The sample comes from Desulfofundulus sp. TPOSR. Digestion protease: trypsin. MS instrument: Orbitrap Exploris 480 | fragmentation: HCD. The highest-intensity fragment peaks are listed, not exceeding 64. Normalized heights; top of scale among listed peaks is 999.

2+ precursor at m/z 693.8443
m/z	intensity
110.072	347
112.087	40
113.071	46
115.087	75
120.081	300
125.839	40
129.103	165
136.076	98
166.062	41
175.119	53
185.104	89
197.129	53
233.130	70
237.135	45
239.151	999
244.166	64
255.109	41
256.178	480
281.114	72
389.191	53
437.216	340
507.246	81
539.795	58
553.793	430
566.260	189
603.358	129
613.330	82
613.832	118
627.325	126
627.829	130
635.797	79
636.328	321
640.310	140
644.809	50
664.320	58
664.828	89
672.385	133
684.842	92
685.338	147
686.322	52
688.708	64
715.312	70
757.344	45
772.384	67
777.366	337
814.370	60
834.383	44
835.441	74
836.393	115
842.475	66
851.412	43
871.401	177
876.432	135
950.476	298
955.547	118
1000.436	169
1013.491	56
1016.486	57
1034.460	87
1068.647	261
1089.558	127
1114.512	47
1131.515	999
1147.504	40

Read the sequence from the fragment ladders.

The precursor is at m/z 693.8443, its charge is 2+, and its neutral mass is 1385.674 Da.

y series, read from the C-terminus, starting from water plus a proton (19.018):
y2 281.114: +262.096 = a mass that would fit D + F, or M + M
y3 437.216: +156.102 = R
y5 715.312: +278.096 = a mass that would fit D + Y, or F + M
y6 814.370: +99.058 = V
y7 871.401: +57.031 = G
y8 1034.460: +163.059 = Y
y9 1131.515: +97.055 = P
Last y ion to whole peptide (MH+): 255.17 = a mass that would fit R + V

The b ladder begins at 1.007 (a proton) and is read from the N-terminus:
b2 256.178: +255.171 = a mass that would fit R + V
b? 672.385: +416.207 = a stretch that the mass alone does not identify
b? 835.441: +163.056 = Y
b? 950.476: +115.035 = D
What is left from the last b ion to MH+ less water: 418.19 = a stretch that the mass alone does not identify

So far the sequence reads [255.171]PYGVYDR[262.096], with masses in place of the unread parts.

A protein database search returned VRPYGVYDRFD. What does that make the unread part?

255.171 = VR (calculated 255.170)
262.096 = FD (calculated 262.095)
Calculated mass 1385.673 Da; observed 1385.674 Da.

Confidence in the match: 0.99
Annotated peaks: 112.09 (imm(R-NH3)), 120.08 (imm(F)), 136.08 (imm(Y)), 239.15 (b2-NH3), 256.18 (b2), 281.11 (y2), 437.22 (y3), 553.79 (b9 2+), 566.26 (y9 2+), 627.33 (b10 2+), 627.83 (b10 2+ iso1), 635.80 (y10-NH3 2+), 672.39 (b6), 684.84 (p-H2O 2+), 685.34 (p-NH3 2+), 715.31 (y5), 814.37 (y6), 835.44 (b7), 871.40 (y7), 950.48 (b8), 1034.46 (y8), 1089.56 (b9-NH3), 1131.52 (y9)